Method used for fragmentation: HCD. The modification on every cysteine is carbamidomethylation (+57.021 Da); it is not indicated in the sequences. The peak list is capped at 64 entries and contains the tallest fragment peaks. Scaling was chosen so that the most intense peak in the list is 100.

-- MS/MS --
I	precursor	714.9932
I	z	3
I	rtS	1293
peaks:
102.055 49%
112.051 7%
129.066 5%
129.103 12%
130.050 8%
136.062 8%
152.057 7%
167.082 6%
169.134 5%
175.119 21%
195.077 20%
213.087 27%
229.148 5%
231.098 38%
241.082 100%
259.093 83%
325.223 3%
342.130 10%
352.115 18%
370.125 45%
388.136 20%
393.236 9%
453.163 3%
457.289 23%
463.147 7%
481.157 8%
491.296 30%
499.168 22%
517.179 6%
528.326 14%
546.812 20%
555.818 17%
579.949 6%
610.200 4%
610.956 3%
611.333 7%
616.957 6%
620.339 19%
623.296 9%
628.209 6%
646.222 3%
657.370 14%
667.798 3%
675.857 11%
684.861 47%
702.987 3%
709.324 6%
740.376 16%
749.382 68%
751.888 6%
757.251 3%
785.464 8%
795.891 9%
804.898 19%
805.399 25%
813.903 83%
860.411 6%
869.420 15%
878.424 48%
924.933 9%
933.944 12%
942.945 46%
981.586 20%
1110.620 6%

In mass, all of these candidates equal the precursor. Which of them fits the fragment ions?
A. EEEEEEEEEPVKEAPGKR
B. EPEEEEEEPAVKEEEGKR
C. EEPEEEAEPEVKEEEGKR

Pick A, EEEEEEEEEPVKEAPGKR. How many b and y ions does each candidate match? 21 for A, 1 for B and 3 for C.

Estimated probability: 99%
Marked peaks: 241.082 b2-H2O, 259.093 b2, 813.903 y14^2, 749.382 y13^2, 102.055 a1, 878.424 y15^2, 684.861 y12^2, 942.945 y16^2, 370.125 b3-H2O, 231.098 a2, 491.296 y9^2, 805.399 y14-H2O^2 isotope, 457.289 y4, 499.168 b4-H2O, 175.119 y1, 546.812 y10-H2O^2, 388.136 b3, 981.586 y9, 620.339 y11^2, 804.898 y14-H2O^2, 555.818 y10^2, 740.376 y13-H2O^2, 869.420 y15-H2O^2, 657.370 y6, 528.326 y5, 933.944 y16-H2O^2, 675.857 y12-H2O^2, 393.236 y7^2, 785.464 y7, 611.333 y11-H2O^2, 709.324 precursor-NH3^3, 517.179 b4, 1110.620 y10, 628.209 b5-H2O, 229.148 y4^2, 325.223 int. PVK, 757.251 b6-H2O, 646.222 b5